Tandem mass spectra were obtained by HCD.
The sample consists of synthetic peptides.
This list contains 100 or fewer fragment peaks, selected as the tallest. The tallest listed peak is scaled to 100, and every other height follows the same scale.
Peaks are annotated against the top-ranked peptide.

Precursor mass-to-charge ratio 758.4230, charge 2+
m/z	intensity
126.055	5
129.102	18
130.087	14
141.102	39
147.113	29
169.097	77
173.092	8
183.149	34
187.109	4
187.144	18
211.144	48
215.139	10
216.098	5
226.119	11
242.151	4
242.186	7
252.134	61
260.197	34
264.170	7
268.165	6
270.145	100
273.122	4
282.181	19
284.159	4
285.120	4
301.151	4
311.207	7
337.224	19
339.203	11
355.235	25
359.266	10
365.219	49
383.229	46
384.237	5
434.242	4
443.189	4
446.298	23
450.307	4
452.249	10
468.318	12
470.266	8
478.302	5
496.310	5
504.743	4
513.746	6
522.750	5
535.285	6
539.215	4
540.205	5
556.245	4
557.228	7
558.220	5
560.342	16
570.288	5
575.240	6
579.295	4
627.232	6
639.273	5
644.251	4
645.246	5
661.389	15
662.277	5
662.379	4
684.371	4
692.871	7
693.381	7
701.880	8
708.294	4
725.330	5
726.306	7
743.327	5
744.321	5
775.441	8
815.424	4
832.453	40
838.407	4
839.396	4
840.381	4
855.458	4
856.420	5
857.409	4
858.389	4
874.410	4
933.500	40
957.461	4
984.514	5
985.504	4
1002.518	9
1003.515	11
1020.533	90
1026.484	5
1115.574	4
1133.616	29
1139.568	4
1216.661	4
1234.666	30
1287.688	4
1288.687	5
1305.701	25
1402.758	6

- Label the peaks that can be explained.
  y1 (147.113); y2 (260.197); y3 (359.266); y4 (446.298); y5 (560.342); y6 (661.389); y8 (832.453); y9 (933.500); y10 (1020.533); y11 (1133.616); y12 (1234.666); y13 (1305.701); y14 (1402.758); y14++ (701.880); b2 (211.144); b3 (282.181); b4 (383.229); b5 (496.310); b9 (855.458); y1-H2O (129.102); y1-NH3 (130.087); y2-H2O (242.186); y8-NH3 (815.424); y10-H2O (1002.518); y10-NH3 (1003.515); y12-H2O (1216.661); y13-H2O (1287.688); y13-NH3 (1288.687); y14-H2O++ (692.871); b3-H2O (264.170); b4-H2O (365.219); b5-H2O (478.302); b12-H2O (1139.568); a2 (183.149); a4 (355.235); a5 (468.318); internal PA-CO (141.102); internal PA (169.097); internal AT (173.092); internal SV (187.109); internal TL-CO (187.144); internal TL (215.139); internal NT (216.098); internal PAT-H2O (252.134); internal PAT (270.145); internal TGN (273.122); internal NSV (301.151)

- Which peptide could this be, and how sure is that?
  IPATLSTGNTNSVLK
Estimated confidence: 99%

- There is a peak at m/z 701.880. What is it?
  What appears at m/z 701.880 is y14++, namely the last 14 residues (PATLSTGNTNSVLK), charge 2+.